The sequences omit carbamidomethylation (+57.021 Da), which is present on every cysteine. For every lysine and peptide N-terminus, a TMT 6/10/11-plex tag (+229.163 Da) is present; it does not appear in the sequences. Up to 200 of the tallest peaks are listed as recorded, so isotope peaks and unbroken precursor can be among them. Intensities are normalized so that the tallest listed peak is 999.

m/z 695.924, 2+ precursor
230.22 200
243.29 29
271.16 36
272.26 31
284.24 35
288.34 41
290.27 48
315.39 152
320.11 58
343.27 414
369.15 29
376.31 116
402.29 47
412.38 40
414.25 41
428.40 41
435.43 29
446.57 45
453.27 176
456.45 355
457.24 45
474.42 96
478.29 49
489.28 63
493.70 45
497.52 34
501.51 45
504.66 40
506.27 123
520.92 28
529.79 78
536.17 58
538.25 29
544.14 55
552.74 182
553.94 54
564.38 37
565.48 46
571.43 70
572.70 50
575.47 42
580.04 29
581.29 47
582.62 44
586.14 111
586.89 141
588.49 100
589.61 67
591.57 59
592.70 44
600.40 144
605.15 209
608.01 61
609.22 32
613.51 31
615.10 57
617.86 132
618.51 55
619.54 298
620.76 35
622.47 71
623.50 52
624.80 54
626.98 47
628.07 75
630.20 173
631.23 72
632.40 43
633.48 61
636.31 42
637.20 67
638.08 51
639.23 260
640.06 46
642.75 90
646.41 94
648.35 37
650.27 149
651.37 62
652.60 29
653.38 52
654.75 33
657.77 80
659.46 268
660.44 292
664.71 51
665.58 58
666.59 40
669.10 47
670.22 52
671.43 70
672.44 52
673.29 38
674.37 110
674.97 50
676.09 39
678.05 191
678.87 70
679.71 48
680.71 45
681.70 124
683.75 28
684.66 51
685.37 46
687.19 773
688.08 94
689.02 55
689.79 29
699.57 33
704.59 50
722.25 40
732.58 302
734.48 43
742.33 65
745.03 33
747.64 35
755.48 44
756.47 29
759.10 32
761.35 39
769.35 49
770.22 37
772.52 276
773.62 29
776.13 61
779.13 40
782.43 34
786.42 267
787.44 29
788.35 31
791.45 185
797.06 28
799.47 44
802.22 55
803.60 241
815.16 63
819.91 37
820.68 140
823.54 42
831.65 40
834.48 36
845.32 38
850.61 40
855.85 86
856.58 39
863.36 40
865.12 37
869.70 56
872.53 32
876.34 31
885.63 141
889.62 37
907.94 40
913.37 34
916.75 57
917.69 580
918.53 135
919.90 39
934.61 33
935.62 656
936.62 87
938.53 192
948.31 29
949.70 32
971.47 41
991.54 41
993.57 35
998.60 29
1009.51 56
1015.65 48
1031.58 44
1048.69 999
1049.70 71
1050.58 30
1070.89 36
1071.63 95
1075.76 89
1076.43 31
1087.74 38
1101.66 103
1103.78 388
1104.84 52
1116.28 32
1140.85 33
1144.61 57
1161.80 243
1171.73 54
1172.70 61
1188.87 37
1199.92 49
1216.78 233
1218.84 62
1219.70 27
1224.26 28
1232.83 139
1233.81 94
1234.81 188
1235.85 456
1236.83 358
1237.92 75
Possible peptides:
1. LLYLANWIR - secure
Molecular formula: C65[13C]4H108N15[15N]O14
Matched intensity: 35%
Protein match: ER lumen protein-retaining receptor 3 (Kdelr3, Q8R1L4)
Location: 160-168
Measured neutral mass: 1389.833 Da
Peak assignments: 288.34 y2, 315.39 a1, 343.27 b1, 428.40 a2, 456.45 b2, 474.42 y3, 588.49 y4, 619.54 b3, 659.46 y5, 687.19 precursor-H2O 2+, 732.58 b4, 772.52 y6, 773.62 y6 isotope, 803.60 b5, 917.69 b6, 935.62 y7, 936.62 y7 isotope, 1048.69 y8, 1049.70 y8 isotope, 1075.76 a7, 1103.78 b7, 1104.84 b7 isotope, 1216.78 b8

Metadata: Sample from Mus musculus. Conditions of this sample: strain: NIH3T3; material: cell lysate; extract: biotinylated 20(S)-hydroxycholesterol probe pulldown; method: TMT10plex labelling, real-time search. Digest: trypsin. Precursor fragmentation: CID. Expect fragment mass errors of up to 0.5 m/z.